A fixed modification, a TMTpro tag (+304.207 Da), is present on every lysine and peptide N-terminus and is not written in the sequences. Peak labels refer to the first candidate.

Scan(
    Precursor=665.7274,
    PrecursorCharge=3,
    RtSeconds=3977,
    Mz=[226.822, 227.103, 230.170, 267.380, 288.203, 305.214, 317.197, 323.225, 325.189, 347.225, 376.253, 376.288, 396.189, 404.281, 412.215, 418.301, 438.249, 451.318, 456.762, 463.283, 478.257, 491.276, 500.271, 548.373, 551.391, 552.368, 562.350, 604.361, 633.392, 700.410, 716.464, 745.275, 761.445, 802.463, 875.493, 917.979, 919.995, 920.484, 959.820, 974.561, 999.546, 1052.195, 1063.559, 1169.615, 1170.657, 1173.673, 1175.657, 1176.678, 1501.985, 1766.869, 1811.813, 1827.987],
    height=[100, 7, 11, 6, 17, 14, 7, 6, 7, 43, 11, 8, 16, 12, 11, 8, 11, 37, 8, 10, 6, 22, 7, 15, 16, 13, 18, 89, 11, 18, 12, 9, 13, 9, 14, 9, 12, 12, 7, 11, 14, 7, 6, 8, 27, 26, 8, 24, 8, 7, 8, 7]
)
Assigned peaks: 451.32 y1, 552.37 y2, 376.25 b1, 463.28 b2, 562.35 b3, 633.39 b4, 761.45 b5, 875.49 b6, 974.56 b7, 305.21 cleaved tag
First choice: ASVAQNVILNETK
ID confidence: 0.99
Mods: only the fixed ones; Mass error: -2.7 ppm; Share of listed intensity explained: 19%; Bonds covered: 9 of 12; Protein match: Major outer membrane protein (Bd0427, Q6MQN4); Location: 286-298; Species: Bdellovibrio bacteriovorus; Measured neutral mass: 1994.160 Da; Residues whose order the peaks leave open: I8-E11

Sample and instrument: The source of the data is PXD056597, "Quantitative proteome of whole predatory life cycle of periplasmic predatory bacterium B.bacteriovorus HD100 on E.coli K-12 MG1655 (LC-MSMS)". organism=Bdellovibrio bacteriovorus HD100. Recorded for this sample: strain: HD100 and K-12 MG1655; material: cell pellet; genotype: wild type; medium: Ca/HEPES buffer. Proteins were digested with trypsin. Measurements were performed with Orbitrap Fusion Lumos as the instrument.